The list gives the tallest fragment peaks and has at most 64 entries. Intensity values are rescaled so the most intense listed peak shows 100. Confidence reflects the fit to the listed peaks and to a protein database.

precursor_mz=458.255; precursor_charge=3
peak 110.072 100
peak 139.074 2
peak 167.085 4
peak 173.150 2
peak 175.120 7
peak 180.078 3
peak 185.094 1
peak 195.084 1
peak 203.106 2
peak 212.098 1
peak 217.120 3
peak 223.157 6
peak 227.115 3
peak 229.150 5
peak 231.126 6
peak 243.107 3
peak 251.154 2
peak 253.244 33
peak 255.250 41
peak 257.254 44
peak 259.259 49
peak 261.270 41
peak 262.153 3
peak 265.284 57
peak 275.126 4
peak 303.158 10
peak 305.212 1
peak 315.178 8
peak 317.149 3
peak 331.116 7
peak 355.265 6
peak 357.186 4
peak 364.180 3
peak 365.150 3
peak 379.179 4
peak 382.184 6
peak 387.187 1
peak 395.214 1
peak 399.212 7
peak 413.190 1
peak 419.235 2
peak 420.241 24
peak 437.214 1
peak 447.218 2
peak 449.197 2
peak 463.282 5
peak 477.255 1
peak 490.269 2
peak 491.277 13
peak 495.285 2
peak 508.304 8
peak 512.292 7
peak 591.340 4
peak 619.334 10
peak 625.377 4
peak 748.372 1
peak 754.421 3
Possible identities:
1. [+304.2071]-DAQEILHSR | 0.99
Modifications: a TMTpro tag on the N-terminus
Theoretical neutral mass: 1371.7431 Da
Matched intensity: 34%
Backbone bonds with an ion: 8 of 8
Protein match: Protein transport protein SEC23 (Sec23a, G3HGF9)
Position in protein: 691-699
Peptide ends: one end was not made by the enzyme
Annotation: y(1) (175.120) | y(2) (262.153) | y(3) (399.212) | y(4) (512.292) | y(5) (625.377) | y(6) (754.421) | y(8)++ (477.255) | b(1) (420.241) | b(2) (491.277) | b(3) (619.334) | b(4) (748.372) | y(3)-NH3 (382.184) | a(2) (463.282) | a(3) (591.340) | imm(H) (110.072) | whole tag (305.212)

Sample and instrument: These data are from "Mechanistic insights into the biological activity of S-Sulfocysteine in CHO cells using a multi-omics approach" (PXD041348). The specimen is from Cricetulus griseus. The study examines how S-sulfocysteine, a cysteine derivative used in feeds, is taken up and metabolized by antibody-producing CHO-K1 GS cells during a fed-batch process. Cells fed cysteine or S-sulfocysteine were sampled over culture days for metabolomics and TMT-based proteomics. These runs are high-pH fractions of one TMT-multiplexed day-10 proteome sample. The sample: run type: fraction series; strain: CHO-K1 GS; material: cells; extract: tryptic peptides, high pH reversed-phase fraction; fraction: fraction 1. Proteins were proteolysed with trypsin. Spectra from timsTOF Pro.